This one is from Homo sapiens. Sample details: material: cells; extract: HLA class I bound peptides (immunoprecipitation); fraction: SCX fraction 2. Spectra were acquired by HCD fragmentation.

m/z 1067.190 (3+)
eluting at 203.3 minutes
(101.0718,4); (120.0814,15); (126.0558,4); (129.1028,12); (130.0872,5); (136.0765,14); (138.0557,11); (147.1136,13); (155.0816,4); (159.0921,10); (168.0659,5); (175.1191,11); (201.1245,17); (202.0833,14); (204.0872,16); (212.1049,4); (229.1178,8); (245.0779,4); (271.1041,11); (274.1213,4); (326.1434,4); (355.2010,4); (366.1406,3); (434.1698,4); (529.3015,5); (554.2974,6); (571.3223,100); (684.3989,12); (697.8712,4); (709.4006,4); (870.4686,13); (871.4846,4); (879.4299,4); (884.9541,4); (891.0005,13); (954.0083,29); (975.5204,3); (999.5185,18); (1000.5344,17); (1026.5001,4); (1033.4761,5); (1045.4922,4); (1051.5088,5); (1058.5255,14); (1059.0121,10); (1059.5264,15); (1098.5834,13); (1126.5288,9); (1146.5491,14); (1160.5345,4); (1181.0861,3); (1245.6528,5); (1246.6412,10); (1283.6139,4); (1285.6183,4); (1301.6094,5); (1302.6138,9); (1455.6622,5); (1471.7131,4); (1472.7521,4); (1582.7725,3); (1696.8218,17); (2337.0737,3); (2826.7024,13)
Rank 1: KEVDEQ[Deamidated]MLSVQSKNSSYFVEWIPNNVK
Estimated confidence: good, 85%
Calculated monoisotopic mass: 3198.5543 Da; Matched intensity: 45%; Organism: Homo sapiens; Precursor neutral mass: 3198.548 Da; Order not shown by the fragments: K1-E2, V3-V10, Q11-K13, S15-Y17, P23-V26
Identified fragments: y5 571.3223 | y8 999.5185 | y14 1696.8218 | imm F 120.0814 | imm Y 136.0765 | y9 1098.5834 | y7 870.4686 | y1 147.1136 | y1-H2O 129.1028 | y6 684.3989 | imm W 159.0921 | y4-NH3++ 229.1178 | y5-NH3 554.2974 | y1-NH3 130.0872 | b18++ 1051.5088 | y10 1245.6528 | b10 1160.5345 | y25++ 1471.7131 | internal PNN 326.1434 | y13 1582.7725